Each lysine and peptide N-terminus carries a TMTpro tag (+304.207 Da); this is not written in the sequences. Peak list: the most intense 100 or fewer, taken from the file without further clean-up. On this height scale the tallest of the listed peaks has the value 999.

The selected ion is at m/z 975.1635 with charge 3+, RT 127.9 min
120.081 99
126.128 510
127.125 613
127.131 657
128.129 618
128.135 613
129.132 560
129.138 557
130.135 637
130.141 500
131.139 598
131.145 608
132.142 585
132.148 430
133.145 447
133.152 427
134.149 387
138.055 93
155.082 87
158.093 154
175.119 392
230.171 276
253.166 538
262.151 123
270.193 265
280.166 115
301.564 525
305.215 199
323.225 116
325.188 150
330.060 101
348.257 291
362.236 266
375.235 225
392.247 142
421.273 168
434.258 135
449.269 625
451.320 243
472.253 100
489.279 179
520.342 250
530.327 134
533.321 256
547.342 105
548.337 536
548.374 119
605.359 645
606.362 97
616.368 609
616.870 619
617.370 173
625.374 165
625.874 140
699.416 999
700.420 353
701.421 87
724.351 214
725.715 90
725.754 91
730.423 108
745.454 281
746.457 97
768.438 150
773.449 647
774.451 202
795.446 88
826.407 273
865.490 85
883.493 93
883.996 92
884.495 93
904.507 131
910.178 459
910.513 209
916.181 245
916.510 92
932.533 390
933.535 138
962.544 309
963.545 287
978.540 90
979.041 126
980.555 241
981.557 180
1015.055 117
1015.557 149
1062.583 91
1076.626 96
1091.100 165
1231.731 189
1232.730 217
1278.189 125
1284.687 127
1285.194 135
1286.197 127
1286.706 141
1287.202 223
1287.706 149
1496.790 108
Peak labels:
126.13,reporter
127.13,reporter
127.13,reporter
128.13,reporter
128.14,reporter
129.13,reporter
129.14,reporter
130.14,reporter
130.14,reporter
131.14,reporter
131.15,reporter
132.14,reporter
132.15,reporter
133.15,reporter
133.15,reporter
134.15,reporter
155.08,int(GP)
158.09,y1-NH3
175.12,y1
262.15,y2
270.19,int(LR)
305.22,whole tag
325.19,int(PIN)
362.24,b1
375.24,y3
421.27,a2
449.27,b2
472.25,y4-NH3
489.28,y4
520.34,a3
530.33,b3-H2O
548.34,b3
605.36,b4
606.36,b4 iso1
616.37,y11-H3PO4^2
616.87,y11-H3PO4^2 iso1
617.37,y11-H3PO4^2 iso2
699.42,y6
700.42,y6 iso1
701.42,y6 iso2
730.42,y13-H3PO4^2
745.45,a6
746.46,a6 iso1
768.44,y7-H3PO4
773.45,b6
774.45,b6 iso1
865.49,y8-H3PO4
883.49,b15-H3PO4^2
884.00,b15-H3PO4^2 iso1
884.50,b15-H3PO4^2 iso2
962.54,y9-H3PO4
963.55,y9-H3PO4 iso1
980.56,b17-H3PO4^2
1231.73,y11-H3PO4
1232.73,y11-H3PO4 iso1
1496.79,b13-H3PO4
Peptide call: GSVGPAPS[Phospho]LSELDLRPPS[Phospho]PINLSR (confidence 70%); else GSVGPAPSLS[Phospho]ELDLRPPS[Phospho]PINLSR (confidence 30%)
Too few site-determining ions to place the modification firmly.
Organism: Mus musculus | Measured neutral mass: 2922.469 Da

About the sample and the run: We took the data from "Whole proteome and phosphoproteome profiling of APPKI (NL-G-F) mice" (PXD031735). Material from Mus musculus was analysed. Sample details: material: brain. The proteins underwent trypsin digestion. Tandem mass spectra were obtained on Q Exactive HF by means of HCD fragmentation.